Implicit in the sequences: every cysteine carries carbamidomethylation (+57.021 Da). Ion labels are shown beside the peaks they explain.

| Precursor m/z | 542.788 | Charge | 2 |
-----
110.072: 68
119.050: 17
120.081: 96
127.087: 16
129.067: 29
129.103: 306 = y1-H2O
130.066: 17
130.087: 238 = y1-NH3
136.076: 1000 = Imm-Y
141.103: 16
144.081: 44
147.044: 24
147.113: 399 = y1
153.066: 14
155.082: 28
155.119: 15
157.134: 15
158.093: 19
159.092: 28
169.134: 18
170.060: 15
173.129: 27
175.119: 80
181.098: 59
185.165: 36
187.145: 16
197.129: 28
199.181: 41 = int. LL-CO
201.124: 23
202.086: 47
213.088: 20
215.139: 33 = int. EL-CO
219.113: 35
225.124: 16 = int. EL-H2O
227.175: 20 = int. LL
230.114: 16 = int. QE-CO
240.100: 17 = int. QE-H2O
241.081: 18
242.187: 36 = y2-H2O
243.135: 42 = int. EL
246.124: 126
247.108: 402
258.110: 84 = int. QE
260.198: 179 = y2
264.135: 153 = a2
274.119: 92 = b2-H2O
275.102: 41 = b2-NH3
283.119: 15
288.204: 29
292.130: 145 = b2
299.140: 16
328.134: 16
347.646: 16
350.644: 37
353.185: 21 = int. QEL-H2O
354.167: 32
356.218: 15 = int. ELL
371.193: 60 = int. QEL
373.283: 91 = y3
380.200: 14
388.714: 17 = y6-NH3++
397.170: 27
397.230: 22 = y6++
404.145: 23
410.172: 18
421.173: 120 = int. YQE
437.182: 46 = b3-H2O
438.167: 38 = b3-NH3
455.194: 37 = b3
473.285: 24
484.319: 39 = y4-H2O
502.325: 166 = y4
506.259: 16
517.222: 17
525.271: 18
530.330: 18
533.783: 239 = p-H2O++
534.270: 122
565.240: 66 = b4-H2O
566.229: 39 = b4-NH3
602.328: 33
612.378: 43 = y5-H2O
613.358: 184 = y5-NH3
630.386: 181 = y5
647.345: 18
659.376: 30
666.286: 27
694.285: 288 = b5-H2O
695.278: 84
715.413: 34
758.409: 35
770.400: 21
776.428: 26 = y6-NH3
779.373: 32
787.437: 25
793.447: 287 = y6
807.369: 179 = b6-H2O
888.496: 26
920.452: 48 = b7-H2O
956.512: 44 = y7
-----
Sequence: QYYQELLK 0.99
Backbone bonds with an ion: 7 of 7
Source protein: Dystonin (DST, Q03001)
Residues: 1046-1053
Taxon: Homo sapiens
Residues whose order the peaks leave open: none

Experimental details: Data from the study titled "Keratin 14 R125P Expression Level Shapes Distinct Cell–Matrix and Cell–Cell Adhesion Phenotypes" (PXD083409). The sample was taken from Homo sapiens. Conditions of this sample: material: integrin adhesion complexes from keratinocytes; time: 72 h culture; extract: DTBP-crosslinked integrin adhesion complex isolation, in-gel trypsin digestion. The digestion used trypsin. Data acquired on Q Exactive HF.